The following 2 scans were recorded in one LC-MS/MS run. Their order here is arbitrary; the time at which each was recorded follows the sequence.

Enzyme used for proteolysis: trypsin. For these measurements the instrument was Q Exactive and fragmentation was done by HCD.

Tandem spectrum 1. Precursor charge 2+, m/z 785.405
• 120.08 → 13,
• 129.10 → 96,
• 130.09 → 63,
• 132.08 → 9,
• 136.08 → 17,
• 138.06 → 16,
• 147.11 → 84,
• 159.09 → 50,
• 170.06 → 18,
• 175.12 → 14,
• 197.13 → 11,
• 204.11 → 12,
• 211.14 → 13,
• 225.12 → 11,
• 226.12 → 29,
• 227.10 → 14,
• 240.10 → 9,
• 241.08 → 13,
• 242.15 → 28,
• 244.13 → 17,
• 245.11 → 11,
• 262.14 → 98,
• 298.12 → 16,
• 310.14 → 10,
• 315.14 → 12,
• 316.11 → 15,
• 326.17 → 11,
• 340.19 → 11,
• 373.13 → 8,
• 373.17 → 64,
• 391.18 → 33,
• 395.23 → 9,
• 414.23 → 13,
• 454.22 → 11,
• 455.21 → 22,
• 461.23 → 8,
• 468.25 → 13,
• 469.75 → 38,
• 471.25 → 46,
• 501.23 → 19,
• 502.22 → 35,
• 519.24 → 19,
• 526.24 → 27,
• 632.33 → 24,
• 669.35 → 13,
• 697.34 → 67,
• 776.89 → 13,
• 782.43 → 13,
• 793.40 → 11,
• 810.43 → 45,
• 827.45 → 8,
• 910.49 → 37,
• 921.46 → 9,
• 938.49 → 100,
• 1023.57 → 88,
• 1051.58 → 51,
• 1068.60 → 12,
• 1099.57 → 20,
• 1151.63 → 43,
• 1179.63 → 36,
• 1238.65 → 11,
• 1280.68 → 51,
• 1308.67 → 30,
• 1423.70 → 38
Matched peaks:
b(7) 938.49
y(2) 262.14
y(1)-H2O 129.10
a(8) 1023.57
y(1) 147.11
b(5) 697.34
y(3)-H2O 373.17
y(1)-NH3 130.09
b(8) 1051.58
a(10) 1280.68
Imm-W 159.09
b(3) 471.25
b(6) 810.43
a(9) 1151.63
b(7)(2+) 469.75
b(11) 1423.70
a(7) 910.49
b(9) 1179.63
y(4)-NH3 502.22
y(3) 391.18
b(10) 1308.67
int(IQ) 242.15
y(5) 632.33
y(9) 1099.57
y(4)-H2O 501.23
y(4) 519.24
y(2)-H2O 244.13
b(2)-NH3 298.12
int(PE) 227.10
a(5) 669.35
prec-NH3(2+) 776.89
a(6) 782.43
int(PEIQ) 468.25
b(2) 315.14
b(6)-NH3 793.40
y(2)-NH3 245.11
int(PEI) 340.19
y(10)-NH3 1238.65
b(3)-NH3 454.22
b(7)-NH3 921.46
b(7)-NH3(2+) 461.23
int(QED) 373.13
Assignment: WQRPEIQLQEDK (0.99)
Recorded at 48.8 min

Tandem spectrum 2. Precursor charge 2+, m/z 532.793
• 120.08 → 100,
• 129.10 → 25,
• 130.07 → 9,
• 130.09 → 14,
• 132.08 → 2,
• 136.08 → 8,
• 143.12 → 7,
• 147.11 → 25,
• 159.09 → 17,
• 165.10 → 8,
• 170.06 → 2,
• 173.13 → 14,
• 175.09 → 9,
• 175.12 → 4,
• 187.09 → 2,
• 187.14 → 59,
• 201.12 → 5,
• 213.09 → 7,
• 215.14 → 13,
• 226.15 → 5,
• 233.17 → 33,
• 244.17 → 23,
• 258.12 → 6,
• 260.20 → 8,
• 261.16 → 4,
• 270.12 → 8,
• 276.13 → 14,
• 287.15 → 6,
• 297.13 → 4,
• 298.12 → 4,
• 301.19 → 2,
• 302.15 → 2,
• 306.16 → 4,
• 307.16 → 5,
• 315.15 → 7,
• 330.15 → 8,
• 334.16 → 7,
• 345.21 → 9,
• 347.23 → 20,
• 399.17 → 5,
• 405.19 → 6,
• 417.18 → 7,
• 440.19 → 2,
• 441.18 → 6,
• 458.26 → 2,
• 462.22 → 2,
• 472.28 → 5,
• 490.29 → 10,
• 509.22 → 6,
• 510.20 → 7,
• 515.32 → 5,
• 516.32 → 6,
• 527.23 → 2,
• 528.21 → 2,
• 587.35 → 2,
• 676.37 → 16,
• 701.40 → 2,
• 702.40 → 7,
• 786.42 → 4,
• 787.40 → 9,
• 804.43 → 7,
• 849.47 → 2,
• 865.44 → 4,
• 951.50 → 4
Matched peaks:
Imm-F 120.08
a(2) 233.17
y(1)-H2O 129.10
y(1) 147.11
y(3) 347.23
Imm-W 159.09
y(5) 676.37
y(1)-NH3 130.09
int(SL-CO) 173.13
int(FQ) 276.13
y(4) 490.29
y(6)-NH3 787.40
int(WE(me)) 330.15
y(2) 260.20
int(WE(me)S) 417.18
y(6) 804.43
int(QW) 315.15
int(QW-CO) 287.15
y(4)-H2O 472.28
int(SL) 201.12
int(WE(me)S-H2O) 399.17
y(6)-H2O 786.42
b(2) 261.16
y(7) 951.50
int(WE(me)-CO) 302.15
Assignment: IFQWE(me)SLK (0.90)
Recorded at 73.1 min